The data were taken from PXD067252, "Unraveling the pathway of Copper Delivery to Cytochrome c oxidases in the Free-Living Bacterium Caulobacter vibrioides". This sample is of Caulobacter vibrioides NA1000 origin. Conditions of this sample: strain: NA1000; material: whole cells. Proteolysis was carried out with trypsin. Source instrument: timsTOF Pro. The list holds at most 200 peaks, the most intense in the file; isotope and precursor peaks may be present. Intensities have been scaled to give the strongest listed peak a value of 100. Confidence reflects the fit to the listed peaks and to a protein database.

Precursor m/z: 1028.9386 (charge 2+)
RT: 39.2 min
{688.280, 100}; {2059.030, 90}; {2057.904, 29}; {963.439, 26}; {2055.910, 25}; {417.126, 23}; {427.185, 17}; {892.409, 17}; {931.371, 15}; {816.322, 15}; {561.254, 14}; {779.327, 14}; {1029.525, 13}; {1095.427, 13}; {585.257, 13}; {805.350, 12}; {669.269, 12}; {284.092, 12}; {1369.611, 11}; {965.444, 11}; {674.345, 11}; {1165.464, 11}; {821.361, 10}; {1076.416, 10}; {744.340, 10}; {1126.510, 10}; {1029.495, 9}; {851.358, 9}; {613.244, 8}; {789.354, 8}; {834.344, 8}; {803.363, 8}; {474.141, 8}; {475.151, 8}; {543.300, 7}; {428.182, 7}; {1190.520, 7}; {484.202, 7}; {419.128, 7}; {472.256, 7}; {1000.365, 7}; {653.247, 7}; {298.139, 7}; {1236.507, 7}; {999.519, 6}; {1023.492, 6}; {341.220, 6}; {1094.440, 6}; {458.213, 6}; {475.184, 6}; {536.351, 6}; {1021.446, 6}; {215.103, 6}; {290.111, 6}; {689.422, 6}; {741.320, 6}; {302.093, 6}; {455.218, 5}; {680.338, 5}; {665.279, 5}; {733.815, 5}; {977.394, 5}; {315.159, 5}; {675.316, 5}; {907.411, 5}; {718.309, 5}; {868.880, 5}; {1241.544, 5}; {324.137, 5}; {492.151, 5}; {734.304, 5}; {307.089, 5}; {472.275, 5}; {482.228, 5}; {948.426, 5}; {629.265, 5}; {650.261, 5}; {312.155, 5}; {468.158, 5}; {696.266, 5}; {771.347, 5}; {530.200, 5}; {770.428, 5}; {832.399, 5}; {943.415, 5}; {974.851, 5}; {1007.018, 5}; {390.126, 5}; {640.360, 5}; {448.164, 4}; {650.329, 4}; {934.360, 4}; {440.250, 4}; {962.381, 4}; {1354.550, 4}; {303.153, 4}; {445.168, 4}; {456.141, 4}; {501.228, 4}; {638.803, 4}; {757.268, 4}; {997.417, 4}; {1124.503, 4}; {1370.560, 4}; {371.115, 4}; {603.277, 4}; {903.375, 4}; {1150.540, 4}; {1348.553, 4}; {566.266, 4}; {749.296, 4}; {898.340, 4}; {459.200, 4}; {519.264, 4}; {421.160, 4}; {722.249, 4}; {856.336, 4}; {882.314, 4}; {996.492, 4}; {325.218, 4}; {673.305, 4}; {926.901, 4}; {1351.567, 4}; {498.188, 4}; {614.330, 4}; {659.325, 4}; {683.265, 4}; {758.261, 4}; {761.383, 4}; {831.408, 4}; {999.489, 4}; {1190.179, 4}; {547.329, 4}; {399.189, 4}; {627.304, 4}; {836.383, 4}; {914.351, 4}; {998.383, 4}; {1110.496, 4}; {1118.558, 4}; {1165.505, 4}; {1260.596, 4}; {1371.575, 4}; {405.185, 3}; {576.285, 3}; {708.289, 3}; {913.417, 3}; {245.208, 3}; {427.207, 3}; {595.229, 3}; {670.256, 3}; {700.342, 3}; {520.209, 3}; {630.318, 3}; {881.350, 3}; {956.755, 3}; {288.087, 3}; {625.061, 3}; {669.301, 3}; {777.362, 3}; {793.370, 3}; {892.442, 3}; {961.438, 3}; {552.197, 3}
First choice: ILNMAMM[Oxidation]AAYDQPVDDGEG - likely, 80%; ILNMAM[Oxidation]MAAYDQPVDDGEG - unlikely, 15%
Too few site-determining ions to place the modification firmly.
Source protein: NADP-dependent malic enzyme (CCNA_03663, A0A0H3CFK2); Position in protein: 748-766
Marked peaks under the best match:
312.16: internal PVD
341.22: b3
417.13: internal DDGE
421.16: internal AMM[Oxidation]A
427.19: internal PVDD
472.26: b4
474.14: y5-H2O
484.20: internal PVDDG
492.15: y5
543.30: b5
613.24: internal PVDDGE
670.26: y7-H2O
674.35: b6
688.28: y7
803.36: b7-H2O
816.32: y8
821.36: b7
892.41: b8
914.35: y9-NH3
931.37: y9
963.44: b9
1076.42: y10-H2O
1094.44: y10
1126.51: b10
1165.46: y11
1236.51: y12
1241.54: b11
1351.57: b12-H2O
1369.61: b12